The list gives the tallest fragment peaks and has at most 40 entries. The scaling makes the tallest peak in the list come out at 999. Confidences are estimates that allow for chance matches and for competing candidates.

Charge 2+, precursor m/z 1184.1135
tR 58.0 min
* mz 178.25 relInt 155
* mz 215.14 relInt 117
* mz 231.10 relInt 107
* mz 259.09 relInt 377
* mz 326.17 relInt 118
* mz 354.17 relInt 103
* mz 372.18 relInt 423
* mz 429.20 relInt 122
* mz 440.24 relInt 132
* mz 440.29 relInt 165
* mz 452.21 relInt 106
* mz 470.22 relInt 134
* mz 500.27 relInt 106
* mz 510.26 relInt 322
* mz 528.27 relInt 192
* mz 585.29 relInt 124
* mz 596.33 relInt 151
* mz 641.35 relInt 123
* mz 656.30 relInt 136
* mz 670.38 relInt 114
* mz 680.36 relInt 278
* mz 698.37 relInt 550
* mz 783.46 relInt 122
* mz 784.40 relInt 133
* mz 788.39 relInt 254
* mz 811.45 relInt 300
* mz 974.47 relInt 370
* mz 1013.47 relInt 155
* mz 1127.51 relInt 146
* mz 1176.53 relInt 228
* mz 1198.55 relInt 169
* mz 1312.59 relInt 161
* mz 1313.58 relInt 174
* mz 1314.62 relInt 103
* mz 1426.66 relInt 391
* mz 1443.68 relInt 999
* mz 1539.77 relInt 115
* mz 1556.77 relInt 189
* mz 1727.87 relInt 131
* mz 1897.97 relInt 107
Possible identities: {"EEIVGLGIIPAVSDWKNDNANL": "90%"}
Modifications: none
Formula: C105H167N27O35
Monoisotopic mass: 2366.2118 Da
Explained intensity: 69%
Cleavages seen: 10 of 21
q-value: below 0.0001
From protein: Malate dehydrogenase (CTM46_00635, A0A0H5B2W5)
Location: 309-330
Taxon: Prevotella intermedia
Precursor neutral mass: 2366.212 Da
Residues whose order the peaks leave open: V4-G5, P10-V12, S13-D14, K16-L22
Annotated peaks:
231.10,a2+
259.09,b2+
354.17,b3-H2O+
372.18,b3+
470.22,internal-PAVSD
500.27,a5+
510.26,b5-H2O+
528.27,b5+
641.35,b6+
656.30,internal-PAVSDW
670.38,a7+
680.36,b7-H2O+
698.37,b7+
783.46,a8+
788.39,y7+
811.45,b8+
974.47,y8+
1176.53,y10+
1426.66,y13-NH3+
1443.68,y13+
1556.77,y14+

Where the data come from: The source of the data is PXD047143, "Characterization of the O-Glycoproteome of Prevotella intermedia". The sample derives from Prevotella intermedia ATCC 25611 = DSM 20706. The sample: strain: ATCC 25611. Digestion enzyme: trypsin. Run on Orbitrap Fusion Lumos.